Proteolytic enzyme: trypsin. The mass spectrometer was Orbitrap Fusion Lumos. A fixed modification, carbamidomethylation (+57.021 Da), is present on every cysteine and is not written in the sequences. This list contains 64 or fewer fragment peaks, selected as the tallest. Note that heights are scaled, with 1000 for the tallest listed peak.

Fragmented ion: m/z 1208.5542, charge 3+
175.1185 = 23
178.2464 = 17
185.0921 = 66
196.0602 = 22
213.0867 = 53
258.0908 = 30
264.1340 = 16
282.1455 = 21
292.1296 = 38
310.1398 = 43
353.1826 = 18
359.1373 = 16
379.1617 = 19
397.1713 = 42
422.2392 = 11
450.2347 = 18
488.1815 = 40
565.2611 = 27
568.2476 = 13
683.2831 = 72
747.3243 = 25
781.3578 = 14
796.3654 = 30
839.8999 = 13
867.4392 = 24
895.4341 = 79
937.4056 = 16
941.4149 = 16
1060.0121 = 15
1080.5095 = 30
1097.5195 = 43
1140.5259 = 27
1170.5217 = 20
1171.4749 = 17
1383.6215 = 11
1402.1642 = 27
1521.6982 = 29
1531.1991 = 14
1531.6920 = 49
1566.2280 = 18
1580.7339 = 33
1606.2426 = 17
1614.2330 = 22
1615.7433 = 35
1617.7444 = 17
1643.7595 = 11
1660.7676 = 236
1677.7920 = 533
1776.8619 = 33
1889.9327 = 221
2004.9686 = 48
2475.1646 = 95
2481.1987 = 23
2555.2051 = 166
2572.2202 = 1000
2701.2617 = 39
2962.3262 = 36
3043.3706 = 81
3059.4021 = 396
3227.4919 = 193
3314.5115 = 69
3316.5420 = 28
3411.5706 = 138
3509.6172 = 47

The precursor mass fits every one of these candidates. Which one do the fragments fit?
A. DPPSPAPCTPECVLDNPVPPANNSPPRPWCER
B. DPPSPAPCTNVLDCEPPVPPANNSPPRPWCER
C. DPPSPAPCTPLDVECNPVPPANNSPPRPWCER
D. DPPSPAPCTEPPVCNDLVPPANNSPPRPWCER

Answer: D
b and y ions with a match: 20 for A, 18 for B, 18 for C and 22 for D.

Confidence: high
Explained peaks:
- y(1) +R, 175.12
- y(5), 747.32
- y(8) +PPR, 1097.52
- y(13), 1580.73
- y(14) +P, 1677.79
- y(15) +V, 1776.86
- y(16) +L, 1889.93
- y(17) +D, 2004.97
- y(18)(2+) +N, 1060.01
- y(21) +PVC, 2475.16
- y(22) +P, 2572.22
- y(23) +E, 2701.26
- y(25) +CT, 2962.33
- y(26) +P, 3059.40
- y(28) +PA, 3227.49
- y(28)(2+), 1614.23
- y(29) +S, 3314.51
- y(30) +P, 3411.57
- b(2) +DP, 213.09
- b(3) +P, 310.14
- b(4) +S, 397.17
- b(6) +PA, 565.26
- y(8)-NH3, 1080.51
- y(22)-NH3, 2555.21
- y(26)-NH3(2+), 1521.70
- b(3)-H2O, 292.13
- b(4)-H2O, 379.16
- a(2), 185.09
- a(3), 282.15
- PC internal, 258.09
- PSPA internal, 353.18
- PCT internal, 359.14
- PPSPA internal, 450.23
- PCTE internal, 488.18
- PPVCND internal, 683.28